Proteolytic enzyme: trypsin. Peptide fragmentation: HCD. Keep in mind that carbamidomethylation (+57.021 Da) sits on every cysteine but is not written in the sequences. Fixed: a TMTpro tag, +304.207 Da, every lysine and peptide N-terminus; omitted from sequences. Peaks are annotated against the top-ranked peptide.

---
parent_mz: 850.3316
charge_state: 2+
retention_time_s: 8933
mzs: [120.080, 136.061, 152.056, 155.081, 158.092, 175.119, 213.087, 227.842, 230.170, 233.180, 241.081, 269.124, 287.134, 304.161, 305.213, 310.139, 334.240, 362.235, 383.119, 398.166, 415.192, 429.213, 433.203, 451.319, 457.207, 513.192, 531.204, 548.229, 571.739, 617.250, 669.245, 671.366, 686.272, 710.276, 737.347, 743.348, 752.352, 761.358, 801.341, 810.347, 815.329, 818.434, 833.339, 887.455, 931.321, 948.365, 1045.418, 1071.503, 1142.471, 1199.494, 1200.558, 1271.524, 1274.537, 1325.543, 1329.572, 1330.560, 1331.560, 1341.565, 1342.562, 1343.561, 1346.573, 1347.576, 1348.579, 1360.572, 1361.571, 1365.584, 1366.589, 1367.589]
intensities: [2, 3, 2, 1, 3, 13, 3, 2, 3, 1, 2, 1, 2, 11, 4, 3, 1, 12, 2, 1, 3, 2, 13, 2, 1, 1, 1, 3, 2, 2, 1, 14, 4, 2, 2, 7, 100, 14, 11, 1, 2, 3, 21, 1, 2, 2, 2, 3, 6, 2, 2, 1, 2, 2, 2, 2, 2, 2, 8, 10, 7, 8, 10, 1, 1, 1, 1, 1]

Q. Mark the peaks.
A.
m/z 175.119: y1 +R
m/z 304.161: y2 +E
m/z 433.203: y3 +E
m/z 548.229: y4 +D
m/z 362.235: b1 +G
m/z 671.366: b4 +PPD
m/z 818.434: b5 +F
m/z 158.092: y1-NH3
m/z 287.134: y2-NH3
m/z 415.192: y3-H2O
m/z 531.204: y4-NH3
m/z 617.250: y5-H3PO4
m/z 931.321: y7-H3PO4
m/z 887.455: b6-H3PO4
m/z 334.240: a1
m/z 801.341: precursor-H3PO4^2
m/z 310.139: internal PPD
m/z 457.207: internal PPDF
m/z 120.080: immonium F
m/z 305.213: intact tag

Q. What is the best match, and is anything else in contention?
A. GPPDFS(ph)S(ph)DEER
Confidence: 0.99
Other possibilities: n/a

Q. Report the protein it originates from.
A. Lamina-associated polypeptide 2, isoform alpha (TMPO, P42166), residues 61 to 71.